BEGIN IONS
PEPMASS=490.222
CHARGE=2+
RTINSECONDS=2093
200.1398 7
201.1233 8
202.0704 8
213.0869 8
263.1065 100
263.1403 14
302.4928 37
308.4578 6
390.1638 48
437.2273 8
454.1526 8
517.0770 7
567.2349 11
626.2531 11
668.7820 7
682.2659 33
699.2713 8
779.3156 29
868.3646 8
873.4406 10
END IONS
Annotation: b2+ 201.1233, y6++ 390.1638, y3+ 454.1526, y4+ 567.2349, y5+ 682.2659, y6+ 779.3156
Assignment: ISPDLC[Cysteinyl]GR (confidence 85%)
Formula: C38H66N12O14S2 | Monoisotopic mass: 978.4263 Da | Intensity explained: 36% | Backbone bonds with an ion: 4 of 7 | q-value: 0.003 | From protein: Fibrillin-1 (FBN1, P35555) | Position in protein: 1076-1083 | Measured neutral mass: 978.429 Da | Stretches of unproven order: I1-S2, C6-R8

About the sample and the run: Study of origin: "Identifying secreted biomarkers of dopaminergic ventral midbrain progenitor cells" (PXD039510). The sample under study is from Homo sapiens. The sample: method: label-free LC-MS/MS, Q Exactive HF-X. Digestion: trypsin. The experiment used HCD for fragmentation.